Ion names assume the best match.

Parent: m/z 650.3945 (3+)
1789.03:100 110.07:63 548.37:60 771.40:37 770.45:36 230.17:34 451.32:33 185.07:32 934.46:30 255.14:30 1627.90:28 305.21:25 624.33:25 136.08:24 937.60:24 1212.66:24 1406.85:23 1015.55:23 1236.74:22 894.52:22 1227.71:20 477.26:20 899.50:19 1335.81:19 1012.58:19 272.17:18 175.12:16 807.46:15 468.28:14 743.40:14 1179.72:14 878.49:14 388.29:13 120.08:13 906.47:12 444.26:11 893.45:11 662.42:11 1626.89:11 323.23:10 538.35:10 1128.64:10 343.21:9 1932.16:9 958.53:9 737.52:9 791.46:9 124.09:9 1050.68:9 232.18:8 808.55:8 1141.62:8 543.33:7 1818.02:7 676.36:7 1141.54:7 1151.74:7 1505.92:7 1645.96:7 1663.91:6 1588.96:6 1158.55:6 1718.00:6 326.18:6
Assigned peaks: y1 175.12; y2-NH3 255.14; y2 272.17; whole tag 305.21; y3-NH3 326.18; y3 343.21; y4 444.26; y5 543.33; b1 737.52; y8 770.45; b2 808.55; y9 899.50; b3 937.60; y10 1012.58; b4 1050.68; y11 1141.62; b5 1179.72; y12 1212.66; b6 1236.74; b7 1335.81; b8 1406.85; b9 1505.92; b10-H2O 1588.96
Shortlist:
1. [+304.2071]-K[+304.2071]AELEGVAVTAPR - high
Mods: a TMTpro tag on the N-terminus and a TMTpro tag on K1 | Calculated mass: 1948.1603 Da | Mass error: +0.7 ppm | Intensity explained: 31% | Protein: Coiled-coil domain-containing protein 9 (Ccdc9, Q8VC31) | Precursor neutral mass: 1948.162 Da | Residues the ladder does not order: none

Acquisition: Species sampled: Mus musculus. The sample: strain: C57BL/6J; genotype: wild type; mixed in run: ages 6, 15, 24 and 30 months. Digestion of the proteins employed trypsin. Instrument | Orbitrap Fusion Lumos.